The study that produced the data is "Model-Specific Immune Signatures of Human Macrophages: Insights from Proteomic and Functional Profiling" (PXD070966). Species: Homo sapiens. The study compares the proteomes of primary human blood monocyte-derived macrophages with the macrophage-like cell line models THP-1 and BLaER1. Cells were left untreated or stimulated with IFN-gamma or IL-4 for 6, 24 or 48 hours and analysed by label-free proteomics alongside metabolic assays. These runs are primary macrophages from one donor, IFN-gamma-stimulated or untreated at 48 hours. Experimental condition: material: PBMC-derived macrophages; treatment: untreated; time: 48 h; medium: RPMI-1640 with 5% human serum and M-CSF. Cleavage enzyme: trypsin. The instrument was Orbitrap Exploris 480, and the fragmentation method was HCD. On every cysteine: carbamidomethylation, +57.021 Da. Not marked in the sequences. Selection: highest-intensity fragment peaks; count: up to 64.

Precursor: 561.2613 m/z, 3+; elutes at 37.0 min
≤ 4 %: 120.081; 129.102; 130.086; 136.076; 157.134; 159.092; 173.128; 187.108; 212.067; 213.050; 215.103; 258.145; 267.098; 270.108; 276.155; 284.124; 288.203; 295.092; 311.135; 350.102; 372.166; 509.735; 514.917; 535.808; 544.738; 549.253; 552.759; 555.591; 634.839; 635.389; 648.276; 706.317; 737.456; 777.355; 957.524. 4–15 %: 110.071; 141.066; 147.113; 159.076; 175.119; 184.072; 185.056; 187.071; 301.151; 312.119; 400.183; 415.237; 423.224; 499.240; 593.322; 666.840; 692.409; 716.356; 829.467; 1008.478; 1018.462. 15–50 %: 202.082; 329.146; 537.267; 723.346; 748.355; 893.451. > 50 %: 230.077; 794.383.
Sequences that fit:
- GEM[+31.9898]M[+15.9949]DLQHGSLFLR, 90%
PTMs: dioxidation on M3 and oxidation on M4
Monoisotopic mass: 1680.7600 Da
Precursor mass error: +1.2 ppm
Share of listed intensity explained: 22%
Cleavages seen: 10 of 13
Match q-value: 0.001
Fragment matches:
110.071  Imm-H
120.081  Imm-F
159.076  a2+
175.119  y1+
187.071  b2+
288.203  y2+
350.102  b3+
415.237  y7++
499.240  y12+++
535.808  y9++
555.591  precursor-NH3+++
593.322  y10++
634.839  y11-CH4SO++
635.389  y5+
666.840  y11++
692.409  y6+
716.356  y12-CH4SO++
748.355  y12++
829.467  y7+
957.524  y8+